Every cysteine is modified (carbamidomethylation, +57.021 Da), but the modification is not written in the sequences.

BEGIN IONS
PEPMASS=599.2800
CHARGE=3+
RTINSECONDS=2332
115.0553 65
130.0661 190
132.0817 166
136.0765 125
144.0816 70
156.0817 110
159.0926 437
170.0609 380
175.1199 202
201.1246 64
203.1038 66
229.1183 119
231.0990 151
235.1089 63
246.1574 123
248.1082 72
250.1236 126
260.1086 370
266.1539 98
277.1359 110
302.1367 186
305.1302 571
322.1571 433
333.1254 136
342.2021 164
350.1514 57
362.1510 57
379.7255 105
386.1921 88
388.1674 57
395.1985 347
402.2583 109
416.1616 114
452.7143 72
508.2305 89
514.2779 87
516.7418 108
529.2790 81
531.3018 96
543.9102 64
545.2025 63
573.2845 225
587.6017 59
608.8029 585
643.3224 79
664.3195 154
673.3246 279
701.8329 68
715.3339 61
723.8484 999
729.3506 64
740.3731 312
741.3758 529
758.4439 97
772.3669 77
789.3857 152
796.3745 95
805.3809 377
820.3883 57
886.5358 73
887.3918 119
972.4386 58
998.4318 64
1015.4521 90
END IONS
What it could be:
  WYTEALQDEEERAR (confidence 99%)
Modified residues: none | Matched intensity: 57% | Organism: Homo sapiens | Measured neutral mass: 1794.818 Da | Order taken from the database: none
Identified fragments: 136.0765 Imm-Y, 159.0926 Imm-W, 175.1199 y1, 203.1038 int(TE-CO), 231.0990 int(TE), 246.1574 y2, 266.1539 y4^2, 302.1367 int(TEA), 322.1571 a2, 350.1514 b2, 386.1921 y6-H2O^2, 395.1985 y6^2, 402.2583 y3, 452.7143 y7^2, 508.2305 y8-NH3^2, 514.2779 y4-NH3, 516.7418 y8^2, 531.3018 y4, 573.2845 y9^2, 608.8029 y10^2, 643.3224 y5-NH3, 664.3195 y11-H2O^2, 673.3246 y11^2, 715.3339 y12-NH3^2, 723.8484 y12^2, 772.3669 y6-NH3, 789.3857 y6, 796.3745 y13-H2O^2, 805.3809 y13^2, 887.3918 y7-NH3, 1015.4521 y8-NH3

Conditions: Taxonomy: Homo sapiens. Fragmentation technique: HCD.